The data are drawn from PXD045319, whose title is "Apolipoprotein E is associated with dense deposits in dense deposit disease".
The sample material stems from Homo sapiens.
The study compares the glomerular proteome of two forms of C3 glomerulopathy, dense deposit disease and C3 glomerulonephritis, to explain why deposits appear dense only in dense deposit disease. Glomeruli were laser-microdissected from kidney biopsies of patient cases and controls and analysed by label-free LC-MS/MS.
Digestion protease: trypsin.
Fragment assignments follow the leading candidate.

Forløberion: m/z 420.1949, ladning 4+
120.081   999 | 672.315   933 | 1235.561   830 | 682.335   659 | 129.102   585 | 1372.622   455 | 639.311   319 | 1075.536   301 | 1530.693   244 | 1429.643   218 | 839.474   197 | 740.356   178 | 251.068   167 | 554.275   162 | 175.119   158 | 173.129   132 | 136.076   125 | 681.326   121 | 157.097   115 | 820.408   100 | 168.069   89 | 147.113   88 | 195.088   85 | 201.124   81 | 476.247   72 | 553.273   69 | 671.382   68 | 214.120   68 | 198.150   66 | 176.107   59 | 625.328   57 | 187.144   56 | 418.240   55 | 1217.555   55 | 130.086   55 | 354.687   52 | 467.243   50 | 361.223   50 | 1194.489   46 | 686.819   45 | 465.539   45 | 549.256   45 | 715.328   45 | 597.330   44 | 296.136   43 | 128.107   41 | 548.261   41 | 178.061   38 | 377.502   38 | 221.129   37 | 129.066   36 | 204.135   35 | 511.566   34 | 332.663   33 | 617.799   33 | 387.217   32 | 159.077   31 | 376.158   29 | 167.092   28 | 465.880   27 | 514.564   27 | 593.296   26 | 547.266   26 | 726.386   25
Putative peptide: none found